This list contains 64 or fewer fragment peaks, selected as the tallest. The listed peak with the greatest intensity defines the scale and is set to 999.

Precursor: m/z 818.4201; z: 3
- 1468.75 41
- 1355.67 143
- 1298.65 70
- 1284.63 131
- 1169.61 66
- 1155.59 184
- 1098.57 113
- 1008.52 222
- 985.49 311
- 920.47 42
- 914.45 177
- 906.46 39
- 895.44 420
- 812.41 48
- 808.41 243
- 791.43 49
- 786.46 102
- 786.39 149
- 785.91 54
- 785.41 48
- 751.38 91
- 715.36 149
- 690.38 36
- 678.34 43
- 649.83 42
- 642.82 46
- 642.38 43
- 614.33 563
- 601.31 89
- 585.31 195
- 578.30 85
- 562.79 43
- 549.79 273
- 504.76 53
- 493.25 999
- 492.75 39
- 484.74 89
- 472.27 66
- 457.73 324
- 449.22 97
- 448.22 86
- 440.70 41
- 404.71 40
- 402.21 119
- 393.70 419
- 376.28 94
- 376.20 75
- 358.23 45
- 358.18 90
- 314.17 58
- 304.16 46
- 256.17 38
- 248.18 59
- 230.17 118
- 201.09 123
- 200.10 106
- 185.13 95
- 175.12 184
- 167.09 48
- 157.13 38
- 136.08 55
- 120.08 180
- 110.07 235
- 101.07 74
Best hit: (+229.16)-QNENAQALAEFLSGHPNVER
Estimated confidence: very high
Modified residues: a TMT 6/10/11-plex tag on the N-terminus
Molecular formula: C102[13C]4H166N31[15N]O35
Calculated mass: 2452.2298 Da
Explained intensity: 60%
Backbone bonds with an ion: 17 of 19
Precursor neutral mass: 2452.238 Da
Order taken from the database: P16-V18
Matched peaks: 101.07 (imm(Q)); 110.07 (imm(H)); 120.08 (imm(F)); 157.13 (internal-AL-CO); 175.12 (y1); 185.13 (internal-AL); 200.10 (internal-AQ); 201.09 (internal-AE); 230.17 (whole tag); 256.17 (internal-ALA); 304.16 (y2); 314.17 (internal-LAE); 358.23 (b1); 376.20 (y6 2+); 404.71 (y7 2+); 448.22 (y8 2+); 472.27 (b2); 504.76 (y9 2+); 578.30 (y10 2+); 601.31 (b3); 614.33 (y5); 642.82 (y11 2+); 678.34 (y12 2+); 715.36 (b4); 751.38 (y6); 786.39 (b5); 808.41 (y7); 812.41 (parent-H2O 3+); 895.44 (y8); 914.45 (b6); 920.47 (b15 2+); 985.49 (b7); 1008.52 (y9); 1098.57 (b8); 1155.59 (y10); 1169.61 (b9); 1284.63 (y11); 1298.65 (b10); 1355.67 (y12); 1468.75 (y13)

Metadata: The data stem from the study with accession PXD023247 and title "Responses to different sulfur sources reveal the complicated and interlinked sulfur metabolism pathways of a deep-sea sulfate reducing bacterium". Sample: Oceanidesulfovibrio marinus. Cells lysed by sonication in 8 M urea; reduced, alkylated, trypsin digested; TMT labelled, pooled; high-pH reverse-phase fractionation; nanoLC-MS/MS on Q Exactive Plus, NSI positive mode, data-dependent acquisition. Recorded for this sample: run type: fraction series; strain: CS1; material: cells. Proteolytic enzyme: trypsin. Fragmentation was carried out by HCD, with Q Exactive Plus as the instrument.